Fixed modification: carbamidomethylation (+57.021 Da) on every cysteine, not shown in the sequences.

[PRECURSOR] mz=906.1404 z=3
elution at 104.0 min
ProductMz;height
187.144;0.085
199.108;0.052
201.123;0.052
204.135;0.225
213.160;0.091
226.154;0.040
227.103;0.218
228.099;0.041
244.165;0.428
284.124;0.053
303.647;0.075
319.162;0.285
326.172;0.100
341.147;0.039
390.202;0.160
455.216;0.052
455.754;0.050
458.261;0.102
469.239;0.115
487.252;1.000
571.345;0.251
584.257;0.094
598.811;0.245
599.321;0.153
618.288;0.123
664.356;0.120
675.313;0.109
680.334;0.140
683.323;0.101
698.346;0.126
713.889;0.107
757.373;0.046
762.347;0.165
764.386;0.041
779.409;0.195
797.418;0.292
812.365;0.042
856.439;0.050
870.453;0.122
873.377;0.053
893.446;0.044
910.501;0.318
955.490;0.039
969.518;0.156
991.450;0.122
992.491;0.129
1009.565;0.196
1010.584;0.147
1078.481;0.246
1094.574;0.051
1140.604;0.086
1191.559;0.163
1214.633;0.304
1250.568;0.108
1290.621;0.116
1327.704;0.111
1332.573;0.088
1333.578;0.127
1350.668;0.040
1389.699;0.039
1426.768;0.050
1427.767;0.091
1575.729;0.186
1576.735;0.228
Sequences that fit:
1. DTLKIPSDVTSGIVVLSTQSGMPADGK | very strong, 99%
Modifications: none
Elemental formula: C116H198N30O42S
Theoretical neutral mass: 2715.4001 Da
Precursor error: -0.3 ppm
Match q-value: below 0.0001
Protein match: Serine protease HtrA (htrA, Q8DRQ6)
Position in protein: 316-342
Species: Streptococcus mutans
Residues whose order the peaks leave open: D1-K4, P6-D8, T10-G12, T18-Q19, G26-K27
Fragment annotation:
internal VT	201.12
y2	204.14
internal IV	213.16
internal PAD	284.12
y3	319.16
internal PADG	341.15
y4	390.20
b4	458.26
y5-H2O	469.24
y5	487.25
b5	571.35
b12-H2O²⁺	598.81
y6	618.29
b13²⁺	664.36
y7	675.31
b14²⁺	713.89
y8	762.35
b8	870.45
y9-NH3	873.38
b9	969.52
y10	991.45
y11	1078.48
y12	1191.56
b12	1214.63
y13	1290.62
b13	1327.70
y14	1389.70
b14	1426.77

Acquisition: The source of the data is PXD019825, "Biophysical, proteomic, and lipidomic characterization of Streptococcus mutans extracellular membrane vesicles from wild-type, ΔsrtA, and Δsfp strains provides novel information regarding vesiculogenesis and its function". Species sampled: Streptococcus mutans serotype C. Sample conditions: material: cytoplasmic membrane; medium: Terleckyj defined medium; genotype: srtA deletion. Enzyme used for proteolysis: trypsin. Mass spectrometer used: Q Exactive HF.